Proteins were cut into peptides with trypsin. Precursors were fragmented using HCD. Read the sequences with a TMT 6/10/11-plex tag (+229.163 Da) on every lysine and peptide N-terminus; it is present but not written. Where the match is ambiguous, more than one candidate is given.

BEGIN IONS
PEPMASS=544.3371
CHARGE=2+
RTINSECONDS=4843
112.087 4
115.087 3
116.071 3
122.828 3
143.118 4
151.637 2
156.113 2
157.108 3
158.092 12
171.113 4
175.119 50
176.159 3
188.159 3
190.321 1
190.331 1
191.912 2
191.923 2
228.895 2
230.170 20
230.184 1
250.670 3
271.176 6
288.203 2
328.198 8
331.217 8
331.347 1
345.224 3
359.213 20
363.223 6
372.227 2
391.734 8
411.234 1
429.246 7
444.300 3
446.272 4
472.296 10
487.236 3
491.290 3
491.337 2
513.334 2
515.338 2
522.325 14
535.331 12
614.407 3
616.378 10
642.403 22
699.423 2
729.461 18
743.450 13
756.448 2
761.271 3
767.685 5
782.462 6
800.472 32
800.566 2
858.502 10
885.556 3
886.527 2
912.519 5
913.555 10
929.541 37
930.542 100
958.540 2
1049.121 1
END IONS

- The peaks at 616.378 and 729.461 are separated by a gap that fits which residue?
  The step is 113.083; leucine or isoleucine (L/I) has residue mass 113.084 and matches it.

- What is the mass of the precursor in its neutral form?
  It comes to 1086.660 Da, via (m/z − 1.00728) × 2.

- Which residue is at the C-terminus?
  R, that is, arginine.

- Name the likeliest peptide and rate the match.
  1. ELAVTGLR: 99%

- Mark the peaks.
  112.087 is immonium R-NH3 | 143.118 is internal AV-CO | 157.108 is y1-H2O | 158.092 is y1-NH3 | 171.113 is internal AV | 175.119 is y1 | 230.170 is intact tag | 271.176 is y2-NH3 | 288.203 is y2 | 328.198 is y3-NH3 | 331.217 is a1 | 345.224 is y3 | 359.213 is b1 | 429.246 is y4-NH3 | 444.300 is a2 | 446.272 is y4 | 472.296 is b2 | 515.338 is a3 | 535.331 is precursor-H2O²⁺ | 614.407 is a4 | 616.378 is y6 | 642.403 is b4 | 729.461 is y7 | 743.450 is b5 | 782.462 is b6-H2O | 800.472 is b6 | 885.556 is a7 | 913.555 is b7

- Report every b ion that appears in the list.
  b1, b2, b4, b5, b6 and b7.

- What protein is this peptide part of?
  CDP-diacylglycerol--glycerol-3-phosphate 3-phosphatidyltransferase (pgsA, A0A0E3CPX2), residues 110 to 117.

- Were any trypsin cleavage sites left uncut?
  No site was missed.

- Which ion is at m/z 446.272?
  You are looking at y4 at m/z 446.272, which corresponds to the last 4 residues (TGLR), charge 1+.